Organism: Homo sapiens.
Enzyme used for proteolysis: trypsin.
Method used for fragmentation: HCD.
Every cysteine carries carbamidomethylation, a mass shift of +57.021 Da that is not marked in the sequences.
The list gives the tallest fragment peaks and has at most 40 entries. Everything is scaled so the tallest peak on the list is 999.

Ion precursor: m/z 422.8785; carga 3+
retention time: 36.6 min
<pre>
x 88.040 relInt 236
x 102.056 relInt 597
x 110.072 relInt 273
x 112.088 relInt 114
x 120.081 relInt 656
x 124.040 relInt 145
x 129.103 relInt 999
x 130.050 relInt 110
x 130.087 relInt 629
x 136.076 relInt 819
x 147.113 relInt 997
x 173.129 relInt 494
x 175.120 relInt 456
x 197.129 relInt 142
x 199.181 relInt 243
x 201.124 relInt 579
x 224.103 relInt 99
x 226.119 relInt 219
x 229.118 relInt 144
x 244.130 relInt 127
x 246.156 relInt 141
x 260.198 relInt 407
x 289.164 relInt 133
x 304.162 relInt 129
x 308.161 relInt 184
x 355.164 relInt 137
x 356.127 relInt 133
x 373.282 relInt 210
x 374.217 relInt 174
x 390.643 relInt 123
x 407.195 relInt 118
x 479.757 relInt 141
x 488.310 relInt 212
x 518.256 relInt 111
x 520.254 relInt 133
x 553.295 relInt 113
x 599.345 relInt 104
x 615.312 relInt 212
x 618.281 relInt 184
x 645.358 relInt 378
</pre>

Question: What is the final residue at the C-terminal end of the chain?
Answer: Lysine, written K.

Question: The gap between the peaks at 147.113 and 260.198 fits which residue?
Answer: The spacing of 113.085 matches leucine or isoleucine (L/I), whose residue mass is 113.084.

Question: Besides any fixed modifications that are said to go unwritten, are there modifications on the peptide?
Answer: None.

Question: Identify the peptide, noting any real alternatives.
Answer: DKYENEDLIK, 99%

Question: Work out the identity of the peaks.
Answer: 88.040 = a1; 102.056 = Imm-E; 129.103 = y1-H2O; 130.087 = y1-NH3; 136.076 = Imm-Y; 147.113 = y1; 226.119 = b2-H2O; 244.130 = b2; 260.198 = y2; 373.282 = y3; 407.195 = b3; 488.310 = y4; 599.345 = y5-H2O

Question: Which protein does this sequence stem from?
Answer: Coiled-coil domain-containing protein 25 (CCDC25, Q86WR0), residues 22 to 31.

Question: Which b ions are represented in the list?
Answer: b2 and b3.